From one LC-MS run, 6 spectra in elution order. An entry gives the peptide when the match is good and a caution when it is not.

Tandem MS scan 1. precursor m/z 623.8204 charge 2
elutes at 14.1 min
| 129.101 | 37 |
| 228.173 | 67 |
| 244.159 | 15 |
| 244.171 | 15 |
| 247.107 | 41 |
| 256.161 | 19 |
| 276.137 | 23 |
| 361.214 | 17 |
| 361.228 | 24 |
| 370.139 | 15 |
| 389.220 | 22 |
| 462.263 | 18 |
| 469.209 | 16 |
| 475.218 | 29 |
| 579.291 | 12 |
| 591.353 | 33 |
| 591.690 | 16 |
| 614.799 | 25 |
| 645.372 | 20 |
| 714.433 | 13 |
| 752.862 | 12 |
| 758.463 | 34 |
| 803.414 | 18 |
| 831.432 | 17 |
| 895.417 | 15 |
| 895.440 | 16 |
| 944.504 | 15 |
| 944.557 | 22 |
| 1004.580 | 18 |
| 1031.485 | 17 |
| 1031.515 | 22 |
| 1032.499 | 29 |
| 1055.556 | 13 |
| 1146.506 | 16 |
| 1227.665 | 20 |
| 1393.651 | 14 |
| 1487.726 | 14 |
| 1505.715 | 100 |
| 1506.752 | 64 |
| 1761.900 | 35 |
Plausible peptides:
#1 HTLAYDKGWR, 0.60
#2 other, 0.40
Peak annotations:
| m/z | ion |
|---|---|
| 895.440 | y7 |

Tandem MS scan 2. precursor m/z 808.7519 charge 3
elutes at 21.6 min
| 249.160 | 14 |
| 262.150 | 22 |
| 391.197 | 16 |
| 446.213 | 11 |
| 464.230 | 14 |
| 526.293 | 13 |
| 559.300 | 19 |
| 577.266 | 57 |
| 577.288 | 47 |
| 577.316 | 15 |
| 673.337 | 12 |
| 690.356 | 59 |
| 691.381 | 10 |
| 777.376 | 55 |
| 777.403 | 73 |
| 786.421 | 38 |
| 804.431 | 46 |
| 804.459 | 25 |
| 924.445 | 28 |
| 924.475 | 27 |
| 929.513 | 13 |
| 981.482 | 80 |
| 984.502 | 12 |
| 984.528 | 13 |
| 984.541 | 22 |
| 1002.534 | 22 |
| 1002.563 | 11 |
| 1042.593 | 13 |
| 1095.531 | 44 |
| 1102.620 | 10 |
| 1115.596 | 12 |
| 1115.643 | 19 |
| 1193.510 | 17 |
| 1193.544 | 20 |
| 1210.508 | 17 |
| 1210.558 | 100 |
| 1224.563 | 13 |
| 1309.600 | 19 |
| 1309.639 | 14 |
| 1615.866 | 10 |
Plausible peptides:
#1 LNPQHTIPTLVDNGFSIWESR, 0.99
PTMs: none; Calculated mass: 2423.2234 Da; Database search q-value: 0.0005
Peak annotations:
| m/z | ion |
|---|---|
| 262.150 | y2 |
| 391.197 | y3 |
| 577.266 | y4 |
| 673.337 | b6-H2O |
| 690.356 | y5 |
| 777.376 | y6 |
| 786.421 | b7-H2O |
| 804.431 | b7 |
| 924.445 | y7 |
| 924.475 | b17++ |
| 981.482 | y8 |
| 984.528 | b9-H2O |
| 1002.534 | b9 |
| 1095.531 | y9 |
| 1115.643 | b10 |
| 1193.510 | y10-NH3 |
| 1210.558 | y10 |
| 1309.600 | y11 |

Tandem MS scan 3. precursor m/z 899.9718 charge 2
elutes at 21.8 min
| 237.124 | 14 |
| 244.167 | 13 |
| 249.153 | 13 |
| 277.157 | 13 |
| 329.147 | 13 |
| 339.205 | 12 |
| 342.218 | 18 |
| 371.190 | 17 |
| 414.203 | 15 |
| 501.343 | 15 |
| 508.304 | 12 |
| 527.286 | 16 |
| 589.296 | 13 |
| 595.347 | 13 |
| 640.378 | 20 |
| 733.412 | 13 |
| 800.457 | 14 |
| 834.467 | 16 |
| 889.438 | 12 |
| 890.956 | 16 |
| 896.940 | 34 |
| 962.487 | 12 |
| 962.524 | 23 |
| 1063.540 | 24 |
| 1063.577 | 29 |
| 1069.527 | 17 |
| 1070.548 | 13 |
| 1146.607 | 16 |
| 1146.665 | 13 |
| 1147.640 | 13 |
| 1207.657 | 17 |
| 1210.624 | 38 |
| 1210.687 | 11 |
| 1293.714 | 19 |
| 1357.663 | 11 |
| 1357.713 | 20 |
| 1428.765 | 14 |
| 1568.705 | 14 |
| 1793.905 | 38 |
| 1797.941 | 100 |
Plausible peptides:
#1 AAIDAFFTQTNLM[+15.9949]ALR, 0.90
PTMs: oxidation on M13; Calculated mass: 1797.9084 Da; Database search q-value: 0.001
Peak annotations:
| m/z | ion |
|---|---|
| 342.218 | y3-NH3 |
| 371.190 | b4 |
| 589.296 | b6 |
| 733.412 | y6 |
| 834.467 | y7 |
| 890.956 | parent-H2O++ |
| 962.524 | y8 |
| 1063.540 | y9 |
| 1210.624 | y10 |
| 1357.713 | y11 |
| 1428.765 | y12 |

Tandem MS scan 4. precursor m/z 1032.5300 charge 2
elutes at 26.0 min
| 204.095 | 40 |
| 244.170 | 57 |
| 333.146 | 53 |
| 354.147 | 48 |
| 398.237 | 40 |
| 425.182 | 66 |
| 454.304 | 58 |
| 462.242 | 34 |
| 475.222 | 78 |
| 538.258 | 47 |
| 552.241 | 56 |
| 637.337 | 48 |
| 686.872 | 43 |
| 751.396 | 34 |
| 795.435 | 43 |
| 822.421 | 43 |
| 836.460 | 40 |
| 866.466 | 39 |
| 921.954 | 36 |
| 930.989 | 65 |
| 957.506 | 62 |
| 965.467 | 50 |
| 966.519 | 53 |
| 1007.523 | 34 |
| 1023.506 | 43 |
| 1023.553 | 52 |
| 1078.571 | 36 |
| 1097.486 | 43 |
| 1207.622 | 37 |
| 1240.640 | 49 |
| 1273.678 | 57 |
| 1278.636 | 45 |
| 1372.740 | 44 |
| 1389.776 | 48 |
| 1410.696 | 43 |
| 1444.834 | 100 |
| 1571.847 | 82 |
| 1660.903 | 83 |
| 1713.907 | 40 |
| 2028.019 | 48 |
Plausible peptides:
#1 QQNALVSLIAHDVEAAAEAN, 0.90
PTMs: none; Calculated mass: 2063.0283 Da; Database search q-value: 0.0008
Peak annotations:
| m/z | ion |
|---|---|
| 204.095 | y2 |
| 333.146 | y3 |
| 354.147 | b3-NH3 |
| 425.182 | b4-NH3 |
| 475.222 | y5 |
| 538.258 | b5-NH3 |
| 637.337 | b6-NH3 |
| 686.872 | b13-NH3++ |
| 751.396 | b14-NH3++ |
| 795.435 | b15++ |
| 822.421 | b16-NH3++ |
| 836.460 | b8-H2O |
| 866.466 | b17++ |
| 930.989 | b18++ |
| 957.506 | b19-H2O++ |
| 966.519 | b19++ |
| 1023.506 | parent-H2O++ |
| 1097.486 | y11 |
| 1273.678 | b12-NH3 |
| 1372.740 | b13-NH3 |
| 1389.776 | b13 |
| 1410.696 | y14 |
| 1571.847 | b15-H2O |
| 1660.903 | b16 |
| 1713.907 | b17-H2O |

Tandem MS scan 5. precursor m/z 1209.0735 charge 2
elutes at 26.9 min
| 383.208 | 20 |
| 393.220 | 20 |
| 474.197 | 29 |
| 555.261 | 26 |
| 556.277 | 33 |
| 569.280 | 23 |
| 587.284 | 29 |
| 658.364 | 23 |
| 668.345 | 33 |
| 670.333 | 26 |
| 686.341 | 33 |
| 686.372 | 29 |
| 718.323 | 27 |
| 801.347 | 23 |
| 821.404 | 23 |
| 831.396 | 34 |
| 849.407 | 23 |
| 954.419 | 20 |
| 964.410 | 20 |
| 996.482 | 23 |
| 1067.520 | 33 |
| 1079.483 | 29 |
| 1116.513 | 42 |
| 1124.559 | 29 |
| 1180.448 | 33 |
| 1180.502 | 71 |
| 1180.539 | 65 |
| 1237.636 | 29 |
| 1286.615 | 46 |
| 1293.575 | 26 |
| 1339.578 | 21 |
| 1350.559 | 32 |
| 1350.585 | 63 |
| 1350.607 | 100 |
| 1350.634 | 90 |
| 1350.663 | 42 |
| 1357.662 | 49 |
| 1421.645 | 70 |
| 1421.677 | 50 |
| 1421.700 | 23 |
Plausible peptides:
#1 LTWADVYFAGITDYMNYM[+15.9949]VK, 0.95
PTMs: oxidation on M18; Calculated mass: 2416.1119 Da; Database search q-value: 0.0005; From protein: Glutathione S-transferase S1 (GstS1, P41043); Residues: 195-214; Protein's organism: Drosophila melanogaster
Peak annotations:
| m/z | ion |
|---|---|
| 383.208 | b3-H2O |
| 393.220 | y3 |
| 474.197 | int. TWAD |
| 556.277 | y4 |
| 569.280 | b5-H2O |
| 587.284 | b5 |
| 668.345 | b6-H2O |
| 670.333 | y5 |
| 686.341 | b6 |
| 831.396 | b7-H2O |
| 849.407 | b7 |
| 964.410 | y7 |
| 996.482 | b8 |
| 1067.520 | b9 |
| 1124.559 | b10 |
| 1180.502 | y9 |
| 1237.636 | b11 |
| 1286.615 | y11-CH4SO |
| 1293.575 | y10 |
| 1350.607 | y11 |
| 1421.645 | y12 |

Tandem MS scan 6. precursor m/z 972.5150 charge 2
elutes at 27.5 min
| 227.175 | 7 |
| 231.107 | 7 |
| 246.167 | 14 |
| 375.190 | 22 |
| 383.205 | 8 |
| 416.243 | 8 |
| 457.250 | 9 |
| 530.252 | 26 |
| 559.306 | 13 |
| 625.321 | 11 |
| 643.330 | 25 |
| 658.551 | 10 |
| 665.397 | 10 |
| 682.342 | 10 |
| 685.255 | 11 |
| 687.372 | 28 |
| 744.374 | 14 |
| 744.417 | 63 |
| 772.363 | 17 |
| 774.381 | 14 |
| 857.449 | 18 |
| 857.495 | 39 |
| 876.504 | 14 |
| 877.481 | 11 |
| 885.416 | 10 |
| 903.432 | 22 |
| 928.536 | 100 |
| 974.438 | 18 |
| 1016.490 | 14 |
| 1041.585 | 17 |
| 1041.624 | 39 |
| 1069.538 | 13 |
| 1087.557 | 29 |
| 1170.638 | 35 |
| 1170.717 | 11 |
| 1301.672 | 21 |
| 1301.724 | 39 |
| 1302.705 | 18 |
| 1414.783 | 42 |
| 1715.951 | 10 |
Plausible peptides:
#1 GITEEIMEIALGQALEAR, 0.90
PTMs: none; Calculated mass: 1943.0034 Da; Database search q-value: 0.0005
Peak annotations:
| m/z | ion |
|---|---|
| 530.252 | b5 |
| 625.321 | b6-H2O |
| 643.330 | b6 |
| 687.372 | y6 |
| 744.417 | y7 |
| 774.381 | b7 |
| 857.495 | y8 |
| 885.416 | b8-H2O |
| 903.432 | b8 |
| 928.536 | y9 |
| 1016.490 | b9 |
| 1041.624 | y10 |
| 1069.538 | b10-H2O |
| 1087.557 | b10 |
| 1170.638 | y11 |
| 1301.672 | y12 |
| 1414.783 | y13 |

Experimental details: The peptides result from digestion with trypsin. MS used: Q Exactive HF.